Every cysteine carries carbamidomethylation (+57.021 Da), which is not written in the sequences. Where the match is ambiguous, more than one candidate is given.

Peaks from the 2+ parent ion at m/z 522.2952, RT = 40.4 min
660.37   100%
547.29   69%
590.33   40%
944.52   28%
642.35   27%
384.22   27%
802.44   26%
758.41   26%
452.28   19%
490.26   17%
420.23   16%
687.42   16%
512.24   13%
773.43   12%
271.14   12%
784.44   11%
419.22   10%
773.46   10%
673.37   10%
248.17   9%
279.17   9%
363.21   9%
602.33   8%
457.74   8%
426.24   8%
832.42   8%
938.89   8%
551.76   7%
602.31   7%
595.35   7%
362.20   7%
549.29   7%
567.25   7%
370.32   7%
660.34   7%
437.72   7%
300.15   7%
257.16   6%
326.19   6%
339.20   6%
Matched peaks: 362.20 is y3 +NTK; 419.22 is y4 +G; 490.26 is y5 +A; 547.29 is y6 +G; 660.37 is y7 +I; 773.46 is y8 +L; 944.52 is y10 +GN; 271.14 is b3 +VGN; 384.22 is b4 +L; 642.35 is y7-18
Top hit: VGNLIGAGNTK - secure
Formula: C44H78N14O15
Calculated mass: 1042.5771 Da
Precursor mass error: -1.2 ppm
Cleavages seen: 7 of 10
Species: Schizosaccharomyces pombe

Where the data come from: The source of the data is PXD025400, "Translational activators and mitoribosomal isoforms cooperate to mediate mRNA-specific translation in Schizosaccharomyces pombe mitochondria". The sample derives from Schizosaccharomyces pombe 927. Sample conditions: material: mitochondria; extract: anti-cMyc immunoprecipitate. The digesting enzyme was trypsin. Data were collected on timsTOF Pro.